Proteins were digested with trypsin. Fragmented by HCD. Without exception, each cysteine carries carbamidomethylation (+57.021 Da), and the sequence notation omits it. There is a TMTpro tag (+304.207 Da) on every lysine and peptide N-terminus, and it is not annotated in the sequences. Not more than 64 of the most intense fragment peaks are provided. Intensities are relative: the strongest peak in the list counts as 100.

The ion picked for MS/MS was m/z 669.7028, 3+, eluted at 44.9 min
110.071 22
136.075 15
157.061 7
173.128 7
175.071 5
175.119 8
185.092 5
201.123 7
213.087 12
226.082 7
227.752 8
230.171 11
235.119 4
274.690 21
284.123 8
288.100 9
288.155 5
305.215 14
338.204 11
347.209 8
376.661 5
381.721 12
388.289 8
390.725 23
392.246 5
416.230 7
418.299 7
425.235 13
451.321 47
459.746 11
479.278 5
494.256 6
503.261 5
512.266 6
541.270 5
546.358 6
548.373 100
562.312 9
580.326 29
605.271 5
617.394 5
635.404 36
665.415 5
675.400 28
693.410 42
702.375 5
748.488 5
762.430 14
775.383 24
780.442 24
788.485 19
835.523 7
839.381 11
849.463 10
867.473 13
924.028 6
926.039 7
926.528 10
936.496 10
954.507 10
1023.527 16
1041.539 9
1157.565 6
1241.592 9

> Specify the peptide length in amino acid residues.
14 residues in total.

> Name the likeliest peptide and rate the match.
SSTLSSSSMSLSPK
Chance of being right: 99%
Other candidates: none close

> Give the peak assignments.
157.061 int SS-H2O, 173.128 int LS-CO, 175.071 int SS, 185.092 int SP, 201.123 int LS, 274.690 y2++, 288.155 int LSS, 305.215 cleaved tag, 392.246 b1+, 451.321 y1+, 479.278 b2+, 548.373 y2+, 562.312 b3-H2O+, 580.326 b3+, 617.394 y3-H2O+, 635.404 y3+, 665.415 a4+, 675.400 b4-H2O+, 693.410 b4+, 748.488 y4+, 762.430 b5-H2O+, 780.442 b5+, 835.523 y5+, 849.463 b6-H2O+, 867.473 b6+, 936.496 b7-H2O+, 954.507 b7+, 1023.527 b8-H2O+, 1041.539 b8+, 1241.592 b10-H2O+

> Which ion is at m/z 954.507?
m/z 954.507, ion b7+, the first 7 residues (SSTLSSS), charge 1+.

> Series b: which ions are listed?
b1, b2, b3, b4, b5, b6, b7 and b8.